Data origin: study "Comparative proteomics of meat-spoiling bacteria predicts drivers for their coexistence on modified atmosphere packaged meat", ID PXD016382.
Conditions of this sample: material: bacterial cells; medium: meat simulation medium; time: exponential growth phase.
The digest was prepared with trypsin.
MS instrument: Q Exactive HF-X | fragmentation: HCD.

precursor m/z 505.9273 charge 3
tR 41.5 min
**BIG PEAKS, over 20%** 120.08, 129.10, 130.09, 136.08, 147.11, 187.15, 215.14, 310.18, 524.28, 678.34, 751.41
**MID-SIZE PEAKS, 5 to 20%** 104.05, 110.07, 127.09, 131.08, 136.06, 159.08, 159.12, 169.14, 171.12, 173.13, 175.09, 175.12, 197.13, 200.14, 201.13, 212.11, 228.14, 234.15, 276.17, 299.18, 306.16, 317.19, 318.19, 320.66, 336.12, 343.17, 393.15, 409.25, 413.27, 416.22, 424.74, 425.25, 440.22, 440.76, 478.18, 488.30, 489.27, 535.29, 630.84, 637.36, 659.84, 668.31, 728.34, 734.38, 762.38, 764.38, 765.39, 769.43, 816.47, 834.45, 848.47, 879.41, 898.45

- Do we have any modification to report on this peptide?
  Modifications to report: none.

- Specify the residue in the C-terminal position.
  Lysine [K].

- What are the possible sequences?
  1. FKDGYGPNIDVYK 99%

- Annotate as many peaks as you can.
  F immonium = 120.08; y1-H2O = 129.10; Y immonium = 136.08; y1 = 147.11; y2 = 310.18; y4 = 524.28; y6 = 751.41; y1-NH3 = 130.09; y7^2 = 424.74; y5 = 637.36; b6 = 668.31; y3 = 409.25; int. PN = 212.11; y7-NH3^2 = 416.22; int. DGY = 336.12; y6-NH3 = 734.38; b8 = 879.41; int. NI = 228.14; int. NID = 343.17; y7 = 848.47; b2 = 276.17; int. NI-CO = 200.14; int. PNID = 440.22; int. DGYG = 393.15

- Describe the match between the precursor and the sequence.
  Referenced to the computed m/z of 505.9208, the error is +12.9 ppm.

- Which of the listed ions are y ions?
  y1, y2, y3, y4, y5, y6 and y7.

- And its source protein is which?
  Single-stranded-DNA-specific exonuclease RecJ (recJ, A0AB35FX30, Leuconostoc gelidum), residues 118 to 130; number of other genes with the same peptide: 2.